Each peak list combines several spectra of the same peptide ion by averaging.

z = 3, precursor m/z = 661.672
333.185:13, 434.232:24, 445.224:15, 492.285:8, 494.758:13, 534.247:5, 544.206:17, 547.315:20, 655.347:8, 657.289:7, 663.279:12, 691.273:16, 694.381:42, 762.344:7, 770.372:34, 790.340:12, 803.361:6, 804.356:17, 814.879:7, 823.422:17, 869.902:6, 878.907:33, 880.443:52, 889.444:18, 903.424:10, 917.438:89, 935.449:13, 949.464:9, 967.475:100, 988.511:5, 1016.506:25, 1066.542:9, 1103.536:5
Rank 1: LIGAHYDFVSGEFLTWK
Confidence: confident
Modified residues: none | Calculated mass: 1981.9938 Da | Matched intensity: 80%
Peak identities: y(2) 333.185, y(3) 434.232, b(5) 492.285, y(4) 547.315, b(6) 655.347, y(5) 694.381, b(7) 770.372, y(13)(2+) 814.879, y(6) 823.422, y(15)-18(2+) 869.902, y(15)(2+) 878.907, y(7) 880.443, a(8) 889.444, b(8) 917.438, y(16)(2+) 935.449, y(8)-18 949.464, y(8) 967.475, a(9) 988.511, b(9) 1016.506, y(9) 1066.542, b(10) 1103.536

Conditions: Sampled organism(s): Zea mays. MS2 fragmentation method: CID.